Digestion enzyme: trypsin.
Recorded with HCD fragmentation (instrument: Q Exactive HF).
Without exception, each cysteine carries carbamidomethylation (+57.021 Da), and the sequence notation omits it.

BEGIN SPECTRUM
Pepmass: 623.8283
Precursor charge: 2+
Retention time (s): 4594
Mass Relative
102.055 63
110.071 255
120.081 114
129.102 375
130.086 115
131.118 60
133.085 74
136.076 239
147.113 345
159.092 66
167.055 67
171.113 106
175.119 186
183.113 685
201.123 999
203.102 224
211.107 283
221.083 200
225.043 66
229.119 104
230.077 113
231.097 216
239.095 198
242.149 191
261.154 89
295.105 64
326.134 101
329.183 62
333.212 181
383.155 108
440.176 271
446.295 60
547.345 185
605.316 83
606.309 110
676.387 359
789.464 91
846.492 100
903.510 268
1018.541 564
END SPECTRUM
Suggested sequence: EVDGGLETLSVK
Estimated probability: 0.99
Mods: none
Molecular formula: C53H91N13O21
Intensity explained: 65%
Cleavages seen: 9 of 11
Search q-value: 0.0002
Stretches of unproven order: E1-V2, S10-V11
Fragment annotation:
102.06 → a1
129.10 → y1-H2O
130.09 → y1-NH3
147.11 → y1
171.11 → int. GL
201.12 → a2
203.10 → int. ET-CO
211.11 → b2-H2O
229.12 → b2
230.08 → int. DGG
231.10 → int. ET
326.13 → b3-H2O
333.21 → y3
383.16 → b4-H2O
440.18 → b5-H2O
446.30 → y4
547.35 → y5
676.39 → y6
789.46 → y7
846.49 → y8
903.51 → y9
1018.54 → y10